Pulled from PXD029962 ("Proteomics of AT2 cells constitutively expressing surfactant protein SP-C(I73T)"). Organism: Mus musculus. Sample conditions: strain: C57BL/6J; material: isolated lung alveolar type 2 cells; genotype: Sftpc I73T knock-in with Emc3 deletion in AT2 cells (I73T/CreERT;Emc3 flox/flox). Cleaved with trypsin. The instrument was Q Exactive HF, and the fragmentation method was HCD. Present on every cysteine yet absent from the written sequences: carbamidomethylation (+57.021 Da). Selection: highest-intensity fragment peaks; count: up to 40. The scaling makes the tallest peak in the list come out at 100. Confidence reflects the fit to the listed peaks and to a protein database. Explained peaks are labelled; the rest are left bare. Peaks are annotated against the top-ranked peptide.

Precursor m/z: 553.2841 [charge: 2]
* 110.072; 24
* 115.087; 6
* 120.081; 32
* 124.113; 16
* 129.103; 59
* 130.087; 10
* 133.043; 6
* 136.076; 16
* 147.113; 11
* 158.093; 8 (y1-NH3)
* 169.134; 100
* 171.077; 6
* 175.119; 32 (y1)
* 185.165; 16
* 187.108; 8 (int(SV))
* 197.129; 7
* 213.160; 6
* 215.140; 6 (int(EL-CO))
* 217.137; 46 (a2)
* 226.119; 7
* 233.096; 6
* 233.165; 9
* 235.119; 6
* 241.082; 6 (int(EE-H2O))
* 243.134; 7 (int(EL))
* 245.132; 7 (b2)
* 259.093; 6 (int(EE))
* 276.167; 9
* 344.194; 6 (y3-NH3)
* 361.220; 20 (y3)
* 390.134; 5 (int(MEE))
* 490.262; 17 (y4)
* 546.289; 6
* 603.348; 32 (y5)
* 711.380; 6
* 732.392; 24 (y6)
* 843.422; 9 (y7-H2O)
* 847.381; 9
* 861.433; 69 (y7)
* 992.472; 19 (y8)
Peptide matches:
#1 LMEELESVR 99%
Mass error: +4.6 ppm
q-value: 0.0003
Source protein: Golgb1 protein (Golgb1, B2RWW2)
Residues: 1575-1583
Neutral mass: 1104.554 Da